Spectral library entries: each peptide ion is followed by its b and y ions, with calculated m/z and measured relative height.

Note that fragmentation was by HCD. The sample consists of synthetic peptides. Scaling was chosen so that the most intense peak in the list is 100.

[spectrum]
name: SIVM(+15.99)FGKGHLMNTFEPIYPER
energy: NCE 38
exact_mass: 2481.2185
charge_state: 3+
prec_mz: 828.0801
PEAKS
175.119=38.6 [y(1)]
201.123=100.0 [b(2)]
300.192=39.5 [b(3)]
304.162=2.7 [y(2)]
387.711=2.9 [y(6)(2+)]
390.210=3.5 [b(7)(2+)]
401.214=41.7 [y(3)]
564.278=29.8 [y(4)]
677.362=8.8 [y(5)]
774.414=98.2 [y(6)]
903.439=18.1 [b(16)(2+)]
903.457=18.1 [y(7)]
1041.513=2.6 [b(18)(2+)]
1050.526=21.6 [y(8)]
1151.573=13.5 [y(9)]
1265.616=16.1 [y(10)]

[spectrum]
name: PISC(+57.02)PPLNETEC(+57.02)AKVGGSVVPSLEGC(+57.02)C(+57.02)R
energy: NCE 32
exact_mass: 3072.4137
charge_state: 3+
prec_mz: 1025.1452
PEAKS
175.119=20.0 [y(1)]
211.144=36.4 [b(2)]
298.176=30.2 [b(3)]
335.150=4.0 [y(2)]
458.207=29.3 [b(4)]
552.202=15.5 [y(4)]
555.260=10.8 [b(5)]
681.244=5.7 [y(5)]
765.396=5.1 [b(7)]
794.328=6.3 [y(6)]
881.360=11.8 [y(7)]
978.413=100.0 [y(8)]
1008.482=7.8 [b(9)]
1077.482=23.2 [y(9)]
1140.554=11.3 [b(22)(2+)]
1176.550=10.5 [y(10)]
1263.582=12.4 [y(11)]
1308.614=29.4 [y(24)(2+)]
1320.604=10.3 [y(12)]
1377.625=40.1 [y(13)]
1476.693=23.4 [y(14)]

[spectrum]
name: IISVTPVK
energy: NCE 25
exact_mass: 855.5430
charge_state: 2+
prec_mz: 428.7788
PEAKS
147.113=2.5 [y(1)]
227.175=20.6 [b(2)]
246.181=0.6 [y(2)]
314.207=1.3 [b(3)]
315.695=0.2 [y(6)(2+)]
343.234=16.6 [y(3)]
372.237=1.7 [y(7)(2+)]
444.282=6.4 [y(4)]
514.324=0.2 [b(5)]
543.350=3.7 [y(5)]
630.382=100.0 [y(6)]
743.466=12.1 [y(7)]